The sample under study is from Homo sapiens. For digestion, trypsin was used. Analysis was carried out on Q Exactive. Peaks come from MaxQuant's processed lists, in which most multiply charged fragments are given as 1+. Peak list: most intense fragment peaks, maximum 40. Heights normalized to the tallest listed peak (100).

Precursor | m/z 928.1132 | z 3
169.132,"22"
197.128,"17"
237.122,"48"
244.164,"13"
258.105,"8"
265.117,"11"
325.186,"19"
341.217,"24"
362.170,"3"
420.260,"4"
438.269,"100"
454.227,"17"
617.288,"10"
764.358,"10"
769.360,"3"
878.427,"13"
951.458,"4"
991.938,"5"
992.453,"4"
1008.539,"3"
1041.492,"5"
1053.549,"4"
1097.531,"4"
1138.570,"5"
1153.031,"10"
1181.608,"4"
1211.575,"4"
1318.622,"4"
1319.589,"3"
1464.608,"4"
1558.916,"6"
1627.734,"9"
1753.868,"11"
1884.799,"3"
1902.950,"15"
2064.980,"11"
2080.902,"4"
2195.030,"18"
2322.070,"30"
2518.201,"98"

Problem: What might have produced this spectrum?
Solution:
1. TYPVQEYFLEDCIQMTHFVPPPK [0.99]

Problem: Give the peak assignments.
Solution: 244.164 -> y2, 341.217 -> y3, 438.269 -> y4, 1053.549 -> y9, 1181.608 -> y10, 951.458 -> y16++, 2064.980 -> y17, 2322.070 -> y19, 2518.201 -> y21, 265.117 -> b2, 362.170 -> b3, 420.260 -> y4-H2O, 1153.031 -> y19-NH3++, 2080.902 -> b17-H2O, 237.122 -> a2, 169.132 -> internal PV-CO, 197.128 -> internal PV, 258.105 -> internal QE, 325.186 -> internal PVQ, 454.227 -> internal PVQE, 617.288 -> internal PVQEY, 764.358 -> internal PVQEYF

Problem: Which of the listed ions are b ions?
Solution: b2 and b3.

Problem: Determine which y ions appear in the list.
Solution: y2, y3, y4, y9, y10, y16, y17, y19 and y21.

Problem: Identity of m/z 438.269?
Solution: Peak at m/z 438.269, assigned y4: the last 4 residues (PPPK), charge 1+.